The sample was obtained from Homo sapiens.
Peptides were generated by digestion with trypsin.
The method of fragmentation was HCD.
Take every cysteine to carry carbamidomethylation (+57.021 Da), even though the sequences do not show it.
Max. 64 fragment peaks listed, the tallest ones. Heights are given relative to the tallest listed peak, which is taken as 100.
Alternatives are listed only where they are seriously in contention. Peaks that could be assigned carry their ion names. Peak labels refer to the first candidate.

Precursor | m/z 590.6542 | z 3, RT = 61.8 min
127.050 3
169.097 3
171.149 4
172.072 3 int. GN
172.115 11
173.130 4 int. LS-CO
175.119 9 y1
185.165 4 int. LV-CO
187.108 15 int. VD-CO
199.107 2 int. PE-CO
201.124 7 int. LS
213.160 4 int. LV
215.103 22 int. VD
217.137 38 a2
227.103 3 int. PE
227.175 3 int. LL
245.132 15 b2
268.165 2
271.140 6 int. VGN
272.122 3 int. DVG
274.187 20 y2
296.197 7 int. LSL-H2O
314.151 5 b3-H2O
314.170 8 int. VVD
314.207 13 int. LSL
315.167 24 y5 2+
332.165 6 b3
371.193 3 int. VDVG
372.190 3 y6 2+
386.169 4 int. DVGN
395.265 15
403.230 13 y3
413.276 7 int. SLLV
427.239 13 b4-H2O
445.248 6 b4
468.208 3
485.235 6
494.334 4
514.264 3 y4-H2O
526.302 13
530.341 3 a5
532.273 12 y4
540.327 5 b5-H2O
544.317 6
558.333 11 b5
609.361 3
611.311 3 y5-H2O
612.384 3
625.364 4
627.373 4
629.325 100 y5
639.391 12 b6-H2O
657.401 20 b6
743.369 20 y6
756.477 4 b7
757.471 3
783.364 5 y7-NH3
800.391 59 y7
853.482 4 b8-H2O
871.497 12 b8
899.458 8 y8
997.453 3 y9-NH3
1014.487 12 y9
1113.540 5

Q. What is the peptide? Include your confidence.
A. MLSLLVVDVGNPEEVR
Confidence in the match: 99%

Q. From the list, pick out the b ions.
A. b2, b3, b4, b5, b6, b7 and b8.